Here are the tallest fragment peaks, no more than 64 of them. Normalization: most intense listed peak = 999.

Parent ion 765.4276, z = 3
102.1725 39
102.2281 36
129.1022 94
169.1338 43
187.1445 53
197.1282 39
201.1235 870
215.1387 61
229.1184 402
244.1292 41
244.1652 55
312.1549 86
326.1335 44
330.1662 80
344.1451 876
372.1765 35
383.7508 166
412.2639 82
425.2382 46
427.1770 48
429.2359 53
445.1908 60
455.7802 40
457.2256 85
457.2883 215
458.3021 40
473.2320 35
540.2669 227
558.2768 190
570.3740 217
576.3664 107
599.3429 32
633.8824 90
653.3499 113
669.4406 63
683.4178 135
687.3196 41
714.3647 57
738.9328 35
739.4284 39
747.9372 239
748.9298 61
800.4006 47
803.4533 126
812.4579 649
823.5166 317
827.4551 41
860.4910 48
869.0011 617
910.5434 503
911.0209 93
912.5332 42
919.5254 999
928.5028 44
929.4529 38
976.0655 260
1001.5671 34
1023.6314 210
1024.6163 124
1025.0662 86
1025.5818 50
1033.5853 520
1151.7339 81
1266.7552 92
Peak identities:
y1-H2O 129.10
int PV-CO 169.13
int LT-CO 187.14
int PV 197.13
a2 201.12
int LT 215.14
b2 229.12
int DK 244.13
y2 244.17
int DLT-H2O 312.15
b3-H2O 326.13
int DLT 330.17
b3 344.15
int IEE 372.18
y7^2 383.75
y8^2 412.26
a4 429.24
y9^2 455.78
b4 457.23
y4 457.29
b5-H2O 540.27
b5 558.28
y5 570.37
y11^2 576.37
y12^2 633.88
b6-H2O 653.35
y6 669.44
y13^2 683.42
y14-H2O^2 738.93
y14-NH3^2 739.43
y14^2 747.94
b7 800.40
y15-H2O^2 803.45
y15^2 812.46
y8 823.52
y16-NH3^2 860.49
y16^2 869.00
y9 910.54
y17^2 919.53
b8 929.45
y18^2 976.07
y10 1023.63
y19-NH3^2 1025.07
y19^2 1033.59
y11 1151.73
y12 1266.76
Matches: {"DLDLTIEEVDKLSGPVIGRPK": 0.99}
Modifications: none; Formula: C101H172N26O34; Matched intensity: 91%; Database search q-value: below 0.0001; Protein match: 3-hydroxyacyl-CoA dehydrogenase NAD-binding protein (Celly_2545, F0RIL8); Protein positions: 227-247; Neutral mass: 2293.261 Da; Order taken from the database: D1-L2, G18-R19, P20-K21

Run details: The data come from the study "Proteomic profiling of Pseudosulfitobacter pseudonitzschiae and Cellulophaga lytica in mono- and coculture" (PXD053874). Species in the dataset: Cellulophaga lytica and Pseudosulfitobacter pseudonitzschiae. The sample: material: cells from agar colonies; medium: RMAR agar (1.2% agar). Digestion was done with trypsin. The instrument was Orbitrap Exploris 480, and the fragmentation method was HCD.